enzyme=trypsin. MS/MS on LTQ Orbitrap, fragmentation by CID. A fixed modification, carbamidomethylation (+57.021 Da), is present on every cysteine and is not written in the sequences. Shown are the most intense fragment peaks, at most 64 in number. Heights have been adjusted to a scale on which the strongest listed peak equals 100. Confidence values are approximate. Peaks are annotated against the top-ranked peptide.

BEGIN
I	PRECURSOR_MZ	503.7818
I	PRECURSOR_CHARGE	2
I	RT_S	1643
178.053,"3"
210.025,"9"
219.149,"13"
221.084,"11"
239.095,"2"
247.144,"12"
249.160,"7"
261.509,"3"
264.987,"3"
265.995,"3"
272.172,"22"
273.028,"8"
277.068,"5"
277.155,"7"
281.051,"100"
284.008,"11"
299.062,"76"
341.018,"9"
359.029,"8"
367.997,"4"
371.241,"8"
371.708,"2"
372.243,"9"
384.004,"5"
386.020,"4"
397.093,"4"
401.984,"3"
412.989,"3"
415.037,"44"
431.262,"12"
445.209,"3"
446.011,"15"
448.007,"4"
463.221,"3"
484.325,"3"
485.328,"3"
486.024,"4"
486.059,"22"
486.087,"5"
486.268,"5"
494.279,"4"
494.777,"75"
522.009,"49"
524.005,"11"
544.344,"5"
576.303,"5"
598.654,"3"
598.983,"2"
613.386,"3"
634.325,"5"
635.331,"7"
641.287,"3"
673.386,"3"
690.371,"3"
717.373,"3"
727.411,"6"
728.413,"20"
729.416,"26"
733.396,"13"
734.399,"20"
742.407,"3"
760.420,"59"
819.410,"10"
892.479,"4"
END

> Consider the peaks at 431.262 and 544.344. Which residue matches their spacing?
The residue matching the gap of 113.082 is leucine or isoleucine (L/I), residue mass 113.084.

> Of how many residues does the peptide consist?
The peptide is 9 residues long.

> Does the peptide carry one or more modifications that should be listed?
No, none.

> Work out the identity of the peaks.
[(431.26, "y4"), (544.34, "y5 +I"), (673.39, "y6 +E"), (760.42, "y7 +S"), (247.14, "b2 +VF"), (463.22, "b4 +SE"), (576.30, "b5 +I"), (742.41, "y7-H2O"), (371.71, "y7-H2O 2+"), (445.21, "b4-H2O"), (219.15, "a2"), (494.78, "p-H2O 2+")]

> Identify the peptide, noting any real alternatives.
1. VFSEIGNLK [99%]

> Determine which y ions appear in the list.
y4, y5, y6 and y7.

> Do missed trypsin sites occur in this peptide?
The peptide contains none.

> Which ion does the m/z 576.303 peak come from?
m/z 576.303, ion b5, the first 5 residues (VFSEI), charge 1+.